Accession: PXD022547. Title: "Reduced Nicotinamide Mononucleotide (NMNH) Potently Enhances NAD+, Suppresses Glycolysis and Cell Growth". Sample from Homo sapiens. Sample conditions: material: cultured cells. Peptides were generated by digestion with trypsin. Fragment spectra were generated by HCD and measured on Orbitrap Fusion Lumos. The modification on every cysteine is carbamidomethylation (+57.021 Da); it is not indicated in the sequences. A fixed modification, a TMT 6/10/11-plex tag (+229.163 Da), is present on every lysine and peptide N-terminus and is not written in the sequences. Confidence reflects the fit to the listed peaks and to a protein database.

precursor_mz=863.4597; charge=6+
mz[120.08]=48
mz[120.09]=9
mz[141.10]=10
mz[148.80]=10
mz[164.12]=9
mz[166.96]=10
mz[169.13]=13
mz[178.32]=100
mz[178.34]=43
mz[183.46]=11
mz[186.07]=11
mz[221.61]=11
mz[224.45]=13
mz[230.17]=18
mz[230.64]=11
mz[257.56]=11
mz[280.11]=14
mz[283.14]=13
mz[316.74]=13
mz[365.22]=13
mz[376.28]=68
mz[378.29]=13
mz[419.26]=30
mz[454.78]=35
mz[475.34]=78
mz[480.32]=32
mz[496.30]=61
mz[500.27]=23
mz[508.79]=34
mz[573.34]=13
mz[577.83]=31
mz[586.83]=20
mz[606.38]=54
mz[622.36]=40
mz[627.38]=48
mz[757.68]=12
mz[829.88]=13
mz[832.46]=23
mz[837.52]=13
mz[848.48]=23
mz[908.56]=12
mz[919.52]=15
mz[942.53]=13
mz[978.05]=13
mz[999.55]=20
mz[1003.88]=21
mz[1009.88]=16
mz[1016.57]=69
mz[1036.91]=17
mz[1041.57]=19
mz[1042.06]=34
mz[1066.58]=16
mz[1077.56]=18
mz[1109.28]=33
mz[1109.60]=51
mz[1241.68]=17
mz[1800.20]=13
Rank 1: IHFPLATYAPVISAEKAYHEQLSVAEITNACFEPANQMVK
Confidence in the match: 0.90
Elemental formula: C227[13C]12H371N54[15N]3O66S2; Theoretical neutral mass: 5174.7182 Da; Intensity explained: 55%; Bond coverage: 13 of 39; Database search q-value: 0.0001; Order not fixed by the main ion series: I1-H2, P4-L5, T7-Y8, P10-Q21, L22-E33, N36-Q37
Peaks accounted for:
y1 +K	376.28
y2 +V	475.34
y3 +M	606.38
y5 +NQ	848.48
y6 +A	919.52
y7 +P	1016.57
y7++	508.79
b2 +IH	480.32
b3 +F	627.38
b5 +PL	837.52
b5++	419.26
b6 +A	908.56
b6++	454.78
b8++ +TY	586.83
b9++ +A	622.36
b21+++	942.53
y7-NH3	999.55
y7-NH3++	500.27
b7-H2O++	496.30
b8-H2O++	577.83
internal PAN	283.14
imm(F)	120.08
cleaved tag	230.17